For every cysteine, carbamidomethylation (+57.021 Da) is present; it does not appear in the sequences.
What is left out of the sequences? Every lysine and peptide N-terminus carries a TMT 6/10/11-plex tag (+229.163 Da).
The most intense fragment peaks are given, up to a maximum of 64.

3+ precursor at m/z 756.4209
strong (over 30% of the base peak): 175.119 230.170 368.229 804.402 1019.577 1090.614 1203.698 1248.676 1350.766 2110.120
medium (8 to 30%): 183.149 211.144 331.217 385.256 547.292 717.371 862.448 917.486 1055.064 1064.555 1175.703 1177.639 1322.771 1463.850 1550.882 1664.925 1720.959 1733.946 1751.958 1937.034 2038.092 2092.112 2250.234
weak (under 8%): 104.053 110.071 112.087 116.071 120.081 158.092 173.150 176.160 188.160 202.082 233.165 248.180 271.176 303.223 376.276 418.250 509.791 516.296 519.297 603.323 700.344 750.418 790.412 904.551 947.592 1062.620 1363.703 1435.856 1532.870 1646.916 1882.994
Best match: TSEKDALFISNSMPIR (almost certain)
Chemical formula: C94[13C]8H169N23[15N]2O30S | Intensity explained: 82% | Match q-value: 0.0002 | From protein: 2-succinyl-5-enolpyruvyl-6-hydroxy-3-cyclohexene-1-carboxylate synthase (menD, Q99V50) | Residues: 379-394 | Precursor neutral mass: 2266.241 Da
Assigned peaks:
ion	m/z
imm M	104.053
imm R-NH3	112.087
imm F	120.081
y1-NH3	158.092
y1	175.119
internal PI-CO	183.149
internal SN	202.082
internal PI	211.144
cleaved tag	230.170
y2-NH3	271.176
a1	303.223
b1	331.217
y3-NH3	368.229
y3	385.256
b2	418.250
y4	516.296
a3	519.297
b3	547.292
y5	603.323
y6-NH3	700.344
y6	717.371
precursor-H2O^3+	750.418
y7	804.402
b4	904.551
y8	917.486
b5	1019.577
a6	1062.620
y9	1064.555
b6	1090.614
a7	1175.703
y10	1177.639
b7	1203.698
y11	1248.676
a8	1322.771
b8	1350.766
y12	1363.703
a9	1435.856
b9	1463.850
b10-H2O	1532.870
b10	1550.882
b11-H2O	1646.916
b11	1664.925
y13	1720.959
b12-H2O	1733.946
b12	1751.958
b13	1882.994
y15	1937.034

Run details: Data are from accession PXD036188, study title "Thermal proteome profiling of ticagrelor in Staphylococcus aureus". Sample from Staphylococcus aureus. Conditions of this sample: tmt mix: ticagrelor doses and temperatures (2D thermal proteome profiling). Proteolytic enzyme: trypsin. The mass spectrometer was Q Exactive.